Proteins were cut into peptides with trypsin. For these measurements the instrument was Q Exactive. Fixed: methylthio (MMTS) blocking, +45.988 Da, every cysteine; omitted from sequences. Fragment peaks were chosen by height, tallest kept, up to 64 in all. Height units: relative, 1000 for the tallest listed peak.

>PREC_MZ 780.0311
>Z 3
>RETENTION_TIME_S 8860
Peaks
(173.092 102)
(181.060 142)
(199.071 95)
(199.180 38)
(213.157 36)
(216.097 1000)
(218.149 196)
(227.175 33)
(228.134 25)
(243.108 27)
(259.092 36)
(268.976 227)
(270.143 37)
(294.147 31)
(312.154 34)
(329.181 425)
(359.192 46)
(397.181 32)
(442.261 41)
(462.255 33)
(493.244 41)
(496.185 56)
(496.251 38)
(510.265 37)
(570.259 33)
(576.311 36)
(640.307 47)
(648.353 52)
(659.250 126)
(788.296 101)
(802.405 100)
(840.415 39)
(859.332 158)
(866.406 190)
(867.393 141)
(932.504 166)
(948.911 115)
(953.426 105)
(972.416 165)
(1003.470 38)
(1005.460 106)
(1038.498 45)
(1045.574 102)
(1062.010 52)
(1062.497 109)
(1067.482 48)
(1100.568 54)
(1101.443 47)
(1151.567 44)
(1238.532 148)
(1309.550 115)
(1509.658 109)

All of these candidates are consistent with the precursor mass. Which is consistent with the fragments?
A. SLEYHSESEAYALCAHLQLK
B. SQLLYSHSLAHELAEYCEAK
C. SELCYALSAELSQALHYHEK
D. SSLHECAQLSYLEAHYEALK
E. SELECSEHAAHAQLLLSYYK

It is B, SQLLYSHSLAHELAEYCEAK.

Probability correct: 99%
Annotation:
216.10	b2
329.18	b3
218.15	y2
972.42	y8
859.33	y7
1238.53	y10
867.39	y15 2+
659.25	y5
948.91	y16 2+
1309.55	y11
1509.66	y13
1005.46	y17 2+
788.30	y6
199.07	b2-NH3
496.19	y4
1100.57	b10
1062.01	y18 2+
1101.44	y9
442.26	b4
840.42	b15 2+
199.18	internal LL-CO
312.15	b3-NH3
227.18	internal LL